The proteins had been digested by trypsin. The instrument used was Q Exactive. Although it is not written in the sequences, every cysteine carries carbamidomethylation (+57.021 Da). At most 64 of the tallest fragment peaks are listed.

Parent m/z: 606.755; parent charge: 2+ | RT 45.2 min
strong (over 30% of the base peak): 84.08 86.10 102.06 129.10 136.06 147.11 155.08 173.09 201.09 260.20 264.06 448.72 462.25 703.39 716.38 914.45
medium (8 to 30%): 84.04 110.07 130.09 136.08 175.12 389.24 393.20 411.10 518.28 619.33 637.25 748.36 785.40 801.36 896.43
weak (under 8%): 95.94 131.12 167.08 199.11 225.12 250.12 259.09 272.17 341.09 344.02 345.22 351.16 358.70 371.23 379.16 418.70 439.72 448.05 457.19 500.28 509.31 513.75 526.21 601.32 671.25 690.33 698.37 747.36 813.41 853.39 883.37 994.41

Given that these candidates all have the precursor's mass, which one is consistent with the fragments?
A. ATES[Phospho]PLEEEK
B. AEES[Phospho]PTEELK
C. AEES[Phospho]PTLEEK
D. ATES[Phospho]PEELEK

B = AEES[Phospho]PTEELK.

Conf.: 0.99
Fragment ions:
| m/z | ion |
|---|---|
| 84.04 | Imm-E-H2O |
| 84.08 | Imm-K-NH3 |
| 86.10 | Imm-L/I |
| 102.06 | Imm-E |
| 129.10 | y1-H2O |
| 130.09 | y1-NH3 |
| 147.11 | y1 |
| 173.09 | a2 |
| 199.11 | int PT |
| 201.09 | b2 |
| 259.09 | int EE |
| 260.20 | y2 |
| 358.70 | y6²⁺ |
| 371.23 | y3-H2O |
| 389.24 | y3 |
| 393.20 | y7-H3PO4²⁺ |
| 457.19 | int PTEE |
| 500.28 | y4-H2O |
| 518.28 | y4 |
| 601.32 | y5-H2O |
| 619.33 | y5 |
| 698.37 | y6-H2O |
| 716.38 | y6 |
| 785.40 | y7-H3PO4 |
| 883.37 | y7 |
| 914.45 | y8-H3PO4 |
| 994.41 | y8-H2O |